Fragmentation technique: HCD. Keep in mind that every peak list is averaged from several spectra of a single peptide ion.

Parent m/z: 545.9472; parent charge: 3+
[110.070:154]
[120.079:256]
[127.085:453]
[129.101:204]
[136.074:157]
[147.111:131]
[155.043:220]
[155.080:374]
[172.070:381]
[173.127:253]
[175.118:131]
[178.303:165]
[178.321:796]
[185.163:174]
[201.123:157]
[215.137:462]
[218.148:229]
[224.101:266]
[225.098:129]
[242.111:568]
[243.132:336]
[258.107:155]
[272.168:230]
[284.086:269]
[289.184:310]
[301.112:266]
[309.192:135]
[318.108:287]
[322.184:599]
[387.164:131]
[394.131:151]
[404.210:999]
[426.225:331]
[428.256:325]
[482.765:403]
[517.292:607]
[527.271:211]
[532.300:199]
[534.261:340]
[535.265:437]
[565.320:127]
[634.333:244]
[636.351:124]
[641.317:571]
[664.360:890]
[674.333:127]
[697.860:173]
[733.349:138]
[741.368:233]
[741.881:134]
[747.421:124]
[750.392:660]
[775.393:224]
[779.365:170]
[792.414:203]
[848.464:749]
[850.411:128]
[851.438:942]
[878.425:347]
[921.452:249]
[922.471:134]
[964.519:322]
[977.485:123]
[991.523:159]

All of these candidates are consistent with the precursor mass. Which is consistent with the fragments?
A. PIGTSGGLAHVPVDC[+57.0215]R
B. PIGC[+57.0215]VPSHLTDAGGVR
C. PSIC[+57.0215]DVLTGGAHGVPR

Option: C; peptide: PSIC[+57.0215]DVLTGGAHGVPR. Matches (b and y ions) = 2 for A, 2 for B and 11 for C.

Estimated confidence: 0.99
Labelled peaks:
110.070 imm. H
175.118 y_1
272.168 y_2
426.225 y_9^2+
428.256 y_4
482.765 y_10^2+
532.300 y_11^2+
565.320 y_5
636.351 y_6
750.392 y_8
851.438 y_9
964.519 y_10